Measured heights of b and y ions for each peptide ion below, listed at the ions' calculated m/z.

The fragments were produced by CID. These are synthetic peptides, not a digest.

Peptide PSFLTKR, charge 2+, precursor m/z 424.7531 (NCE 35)
175.119 ... 293 y1
185.092 ... 280 b2
303.214 ... 107 y2
332.160 ... 346 b3
332.711 ... 400 y5^2
376.227 ... 426 y6^2
404.262 ... 613 y3
445.245 ... 93 b4
517.346 ... 586 y4
546.292 ... 53 b5
664.414 ... 999 y5
674.387 ... 107 b6
751.446 ... 599 y6

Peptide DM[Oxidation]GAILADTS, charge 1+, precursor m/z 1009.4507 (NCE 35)
391.128 ... 60 b4
504.212 ... 180 b5
506.246 ... 60 y5
617.296 ... 430 b6
619.330 ... 100 y6
688.333 ... 709 b7
690.367 ... 80 y7
747.388 ... 599 y8
803.360 ... 440 b8
894.424 ... 130 y9
904.408 ... 999 b9

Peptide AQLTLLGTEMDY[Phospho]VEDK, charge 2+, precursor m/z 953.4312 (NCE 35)
313.187 ... 20 b3
391.182 ... 30 y3
414.235 ... 70 b4
490.251 ... 40 y4
527.319 ... 110 b5
554.699 ... 30 y8^2
605.223 ... 30 y9^2
633.733 ... 50 y10^2
640.403 ... 250 b6
690.275 ... 20 y11^2
697.424 ... 50 b7
733.280 ... 90 y5
746.818 ... 20 y12^2
797.341 ... 10 y13^2
798.472 ... 80 b8
848.307 ... 150 y6
853.883 ... 140 y14^2
917.913 ... 120 y15^2
927.515 ... 130 b9
979.348 ... 180 y7
1058.555 ... 50 b10
1108.390 ... 100 y8
1173.582 ... 70 b11
1209.438 ... 270 y9
1266.460 ... 999 y10
1379.544 ... 410 y11
1416.612 ... 50 b12
1492.628 ... 130 y12
1515.680 ... 90 b13
1593.675 ... 70 y13
1644.723 ... 70 b14
1706.759 ... 30 y14
1759.750 ... 50 b15

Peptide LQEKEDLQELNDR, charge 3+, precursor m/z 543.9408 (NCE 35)
175.119 ... 130 y1
242.150 ... 180 b2
259.140 ... 30 y4^2
290.146 ... 40 y2
314.669 ... 60 b5^2
323.661 ... 40 y5^2
371.193 ... 110 b3
372.182 ... 40 b6^2
387.691 ... 110 y6^2
404.189 ... 240 y3
428.724 ... 140 b7^2
444.233 ... 170 y7^2
492.753 ... 380 b8^2
499.287 ... 100 b4
501.746 ... 50 y8^2
517.273 ... 410 y4
557.275 ... 150 b9^2
566.267 ... 50 y9^2
613.817 ... 180 b10^2
628.330 ... 90 b5
630.315 ... 150 y10^2
646.315 ... 519 y5
670.838 ... 30 b11^2
694.836 ... 999 y11^2
728.352 ... 500 b12^2
743.357 ... 150 b6
758.866 ... 110 y12^2
774.374 ... 120 y6
856.441 ... 130 b7
887.458 ... 20 y7
984.500 ... 50 b8
1113.542 ... 30 b9